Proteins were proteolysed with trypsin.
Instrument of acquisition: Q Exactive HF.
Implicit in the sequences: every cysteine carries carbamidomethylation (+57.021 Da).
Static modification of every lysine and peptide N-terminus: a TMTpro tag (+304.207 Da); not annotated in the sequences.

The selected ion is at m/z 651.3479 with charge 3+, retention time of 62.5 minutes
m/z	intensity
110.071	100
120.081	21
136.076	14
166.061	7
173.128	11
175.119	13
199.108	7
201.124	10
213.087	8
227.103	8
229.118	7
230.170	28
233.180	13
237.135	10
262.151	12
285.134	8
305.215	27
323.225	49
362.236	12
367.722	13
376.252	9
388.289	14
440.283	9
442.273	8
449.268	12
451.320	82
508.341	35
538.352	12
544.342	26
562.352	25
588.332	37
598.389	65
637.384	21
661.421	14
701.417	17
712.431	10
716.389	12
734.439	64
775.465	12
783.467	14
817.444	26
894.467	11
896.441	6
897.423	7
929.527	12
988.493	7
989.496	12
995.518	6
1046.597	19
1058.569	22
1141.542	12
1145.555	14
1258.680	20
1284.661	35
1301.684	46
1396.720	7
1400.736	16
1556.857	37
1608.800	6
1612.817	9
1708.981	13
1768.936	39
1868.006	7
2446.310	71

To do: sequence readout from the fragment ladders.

Precursor m/z = 651.3479, charge = 3+, neutral mass = 1951.022 Da.

y fragments, read from the C-terminus, starting with one water and one proton (19.018):
y1 451.320: +432.302 = K(+304.21)
y2 508.341: +57.021 = G
y3 637.384: +129.043 = E
y4 734.439: +97.055 = P
y5 894.467: +160.028 = C(+57.02)
Intact peptide (MH+) less the final y ion: 1057.56 = a stretch that the mass alone does not identify

b ladder, read from the N-terminal end, beginning with a proton (1.007):
b1 362.236: +361.229 = G with the terminal +304.21
b3 588.332: +226.096 = perhaps E + P (order unknown)
b4 701.417: +113.085 = L/I
b6 929.527: +228.110 = perhaps D + L/I, or E + V, or M + P (order unknown)
b7 1058.569: +129.042 = E

From these steps alone: G[226.096]L[228.110]ECPEGK. Read L as L or I.

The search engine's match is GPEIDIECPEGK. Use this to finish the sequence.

PE accounts for the 226.096 gap (calc. 226.095).
DI accounts for the 228.110 gap (calc. 228.111).
Peptide mass: 1951.022 Da (calculated).

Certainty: 99%
Labelled peaks: whole tag (305.22); b1 (362.24); y4++ (367.72); y1 (451.32); y2 (508.34); b3 (588.33); y3 (637.38); b4 (701.42); y4 (734.44); y5 (894.47); b6 (929.53); b7 (1058.57)